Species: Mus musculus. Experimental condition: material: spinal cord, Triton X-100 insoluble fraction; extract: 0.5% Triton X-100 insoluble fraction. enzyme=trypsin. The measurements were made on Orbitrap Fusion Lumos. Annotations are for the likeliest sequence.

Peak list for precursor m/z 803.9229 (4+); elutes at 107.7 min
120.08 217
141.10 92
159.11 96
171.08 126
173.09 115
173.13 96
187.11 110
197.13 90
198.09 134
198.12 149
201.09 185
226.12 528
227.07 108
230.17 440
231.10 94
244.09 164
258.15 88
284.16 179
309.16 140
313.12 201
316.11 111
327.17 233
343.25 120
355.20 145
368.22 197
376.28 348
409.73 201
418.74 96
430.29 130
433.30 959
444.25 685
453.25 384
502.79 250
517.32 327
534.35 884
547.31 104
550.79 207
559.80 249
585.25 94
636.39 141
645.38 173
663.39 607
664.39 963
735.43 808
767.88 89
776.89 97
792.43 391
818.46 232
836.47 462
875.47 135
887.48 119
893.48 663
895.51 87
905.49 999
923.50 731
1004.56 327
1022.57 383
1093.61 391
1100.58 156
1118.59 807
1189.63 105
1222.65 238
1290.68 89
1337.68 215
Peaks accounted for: 120.08 immonium F, 159.11 int SV-CO, 173.09 int AT, 187.11 int SV, 198.12 int PQ-CO, 201.09 int AE, 226.12 int PQ, 230.17 tag ion, 231.10 int TE, 244.09 int DQ, 258.15 int SVA, 309.16 int PQT-H2O, 316.11 int AED, 327.17 int PQT, 343.25 b1+, 376.28 y1+, 430.29 b2+, 433.30 y2+, 517.32 b3+, 534.35 y3+, 550.79 y8-H2O++, 559.80 y8++, 585.25 int PQTEE, 636.39 a4+, 645.38 y4-H2O+, 663.39 y4+, 664.39 b4+, 735.43 b5+, 792.43 y5+, 818.46 b6-H2O+, 836.47 b6+, 875.47 y6-H2O+, 893.48 y6+, 895.51 a7+, 905.49 b7-H2O+, 923.50 b7+, 1004.56 b8-H2O+, 1022.57 b8+, 1093.61 b9+, 1100.58 y8-H2O+, 1118.59 y8+, 1189.63 y9+, 1222.65 b10+, 1290.68 y10+, 1337.68 b11+
Candidates:
* (tmt)-LSSFATSVAEDQSVASLTAPQTEETGK(tmt), 0.99
Chemical formula: C132[13C]8H228N32[15N]2O51; Precursor error: +3.8 ppm; Protein match: Microtubule-associated protein 1A (Map1a, Q9QYR6); Measured neutral mass: 3211.662 Da